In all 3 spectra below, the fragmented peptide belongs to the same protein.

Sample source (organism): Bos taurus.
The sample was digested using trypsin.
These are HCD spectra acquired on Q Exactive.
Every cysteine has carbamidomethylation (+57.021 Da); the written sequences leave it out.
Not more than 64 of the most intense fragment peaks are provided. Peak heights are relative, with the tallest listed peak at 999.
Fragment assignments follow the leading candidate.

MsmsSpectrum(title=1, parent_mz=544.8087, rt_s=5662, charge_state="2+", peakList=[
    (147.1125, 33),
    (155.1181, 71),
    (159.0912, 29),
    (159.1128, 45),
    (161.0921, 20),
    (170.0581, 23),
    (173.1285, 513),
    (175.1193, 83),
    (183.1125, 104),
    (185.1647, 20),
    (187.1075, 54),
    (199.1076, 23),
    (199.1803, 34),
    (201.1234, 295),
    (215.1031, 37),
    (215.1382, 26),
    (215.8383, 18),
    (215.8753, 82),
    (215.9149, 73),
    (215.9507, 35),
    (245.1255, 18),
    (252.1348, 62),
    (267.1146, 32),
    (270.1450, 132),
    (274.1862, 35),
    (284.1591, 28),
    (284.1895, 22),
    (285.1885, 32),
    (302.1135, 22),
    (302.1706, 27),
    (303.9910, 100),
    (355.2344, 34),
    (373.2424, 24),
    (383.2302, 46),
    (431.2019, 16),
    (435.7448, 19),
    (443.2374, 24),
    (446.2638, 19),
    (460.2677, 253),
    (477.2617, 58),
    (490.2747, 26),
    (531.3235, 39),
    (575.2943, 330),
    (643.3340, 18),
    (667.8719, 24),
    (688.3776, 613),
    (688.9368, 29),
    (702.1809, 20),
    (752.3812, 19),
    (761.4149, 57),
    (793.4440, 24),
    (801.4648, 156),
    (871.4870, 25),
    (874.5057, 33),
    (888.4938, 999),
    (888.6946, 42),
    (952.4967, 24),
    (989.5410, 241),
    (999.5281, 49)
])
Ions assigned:
175.1193  y1+ +R
274.1862  y2+ +V
460.2677  y3+ +W
575.2943  y4+ +D
688.3776  y5+ +L
801.4648  y6+ +I
888.4938  y7+ +S
989.5410  y8+ +T
201.1234  b2+ +VT
443.2374  y3-NH3+
435.7448  y7-H2O++
183.1125  b2-H2O+
270.1450  b3-H2O+
383.2302  b4-H2O+
173.1285  a2+
284.1591  internal-TSI-H2O
302.1135  internal-DW
302.1706  internal-TSI
159.0912  imm W
Candidate peptides: {"VTSILDWVR": "99%"}

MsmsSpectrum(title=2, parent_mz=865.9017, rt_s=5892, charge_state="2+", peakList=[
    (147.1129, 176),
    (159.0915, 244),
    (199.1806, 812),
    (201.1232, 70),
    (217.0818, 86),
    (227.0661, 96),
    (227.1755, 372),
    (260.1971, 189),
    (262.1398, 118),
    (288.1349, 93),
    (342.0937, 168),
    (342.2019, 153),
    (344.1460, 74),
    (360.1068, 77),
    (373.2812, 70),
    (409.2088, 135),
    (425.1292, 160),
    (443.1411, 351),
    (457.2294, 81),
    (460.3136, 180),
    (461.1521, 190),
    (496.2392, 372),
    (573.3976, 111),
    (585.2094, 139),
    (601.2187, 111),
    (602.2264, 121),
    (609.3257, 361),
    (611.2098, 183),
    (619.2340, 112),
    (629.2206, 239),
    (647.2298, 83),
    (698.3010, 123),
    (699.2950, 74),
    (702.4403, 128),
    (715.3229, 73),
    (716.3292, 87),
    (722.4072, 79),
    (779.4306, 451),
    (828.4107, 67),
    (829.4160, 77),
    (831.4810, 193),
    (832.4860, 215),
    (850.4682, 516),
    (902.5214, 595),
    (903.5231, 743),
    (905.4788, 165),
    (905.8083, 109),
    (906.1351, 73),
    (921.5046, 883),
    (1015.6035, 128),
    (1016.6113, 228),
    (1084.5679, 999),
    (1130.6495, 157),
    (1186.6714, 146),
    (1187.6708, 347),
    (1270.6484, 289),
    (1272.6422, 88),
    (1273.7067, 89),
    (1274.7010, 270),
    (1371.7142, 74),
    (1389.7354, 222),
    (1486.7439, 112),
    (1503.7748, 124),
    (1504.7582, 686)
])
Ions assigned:
147.1129  y1+ +K
262.1398  y2+ +D
409.2088  y3+ +F
496.2392  y4+ +S
609.3257  y5+ +L
722.4072  y6+ +I
779.4306  y7+ +G
850.4682  y8+ +A
921.5046  y9+ +A
1084.5679  y10+ +Y
1270.6484  y11+ +W
360.1068  b3+ +EDD
461.1521  b4+ +T
647.2298  b5+ +W
227.0661  b2-H2O+
342.0937  b3-H2O+
443.1411  b4-H2O+
629.2206  b5-H2O+
217.0818  a2+
619.2340  a5+
201.1232  internal-LS
288.1349  internal-TW
159.0915  imm W
Candidate peptides: {"EDDTWYAAGILSFDK": "99%"}
Likely interfering peptide: LLDDSGNIAEELSILK (2+, m/z 865.47): b2+ 227.1755, y2+ 260.1971, b3+ 342.2019, y3+ 373.2812, b4+ 457.2294, y4+ 460.3136, y5+ 573.3976, y6+ 702.4403, b7+ 715.3229, b8+ 828.4107, y7+ 831.4810, y8+ 902.5214, y9+ 1015.6035, y11+ 1186.6714, y12+ 1273.7067

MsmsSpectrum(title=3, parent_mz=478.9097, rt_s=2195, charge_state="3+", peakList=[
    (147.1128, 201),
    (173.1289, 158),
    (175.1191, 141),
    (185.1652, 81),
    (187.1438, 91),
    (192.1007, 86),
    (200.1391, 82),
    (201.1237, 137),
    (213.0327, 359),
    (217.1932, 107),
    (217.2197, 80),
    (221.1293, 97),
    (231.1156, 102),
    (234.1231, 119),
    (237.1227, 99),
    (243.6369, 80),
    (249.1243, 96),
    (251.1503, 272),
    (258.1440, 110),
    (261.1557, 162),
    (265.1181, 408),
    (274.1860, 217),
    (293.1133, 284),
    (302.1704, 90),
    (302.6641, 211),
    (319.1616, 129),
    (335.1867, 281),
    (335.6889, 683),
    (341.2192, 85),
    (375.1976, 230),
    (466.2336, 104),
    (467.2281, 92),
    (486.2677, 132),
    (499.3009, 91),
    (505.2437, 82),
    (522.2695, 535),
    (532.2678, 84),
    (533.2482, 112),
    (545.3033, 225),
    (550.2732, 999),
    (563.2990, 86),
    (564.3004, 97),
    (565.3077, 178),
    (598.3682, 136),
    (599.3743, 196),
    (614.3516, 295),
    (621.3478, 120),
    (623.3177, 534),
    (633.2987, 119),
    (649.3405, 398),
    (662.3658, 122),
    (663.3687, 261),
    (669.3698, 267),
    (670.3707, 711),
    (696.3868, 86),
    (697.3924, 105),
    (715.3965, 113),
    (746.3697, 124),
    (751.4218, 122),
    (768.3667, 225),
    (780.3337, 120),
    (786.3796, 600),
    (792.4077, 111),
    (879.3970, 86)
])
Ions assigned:
147.1128  y1+ +K
261.1557  y2+ +N
375.1976  y3+ +N
522.2695  y4+ +F
623.3177  y5+ +T
786.3796  y6+ +Y
251.1503  b2+ +LH
550.2732  b6+
649.3405  b7+ +V
505.2437  y4-NH3+
768.3667  y6-H2O+
532.2678  b6-H2O+
533.2482  b6-NH3+
621.3478  a7+
Candidate peptides: {"LHAGNGVYTFNNK": "99%"}

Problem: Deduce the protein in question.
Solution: Haptoglobin (HP, Q2TBU0).

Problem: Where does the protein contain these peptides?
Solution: LHAGNGVYTFNNK (55-67), EDDTWYAAGILSFDK (360-374), VTSILDWVR (387-395).

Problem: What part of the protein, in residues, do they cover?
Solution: 37/401 residues (9%).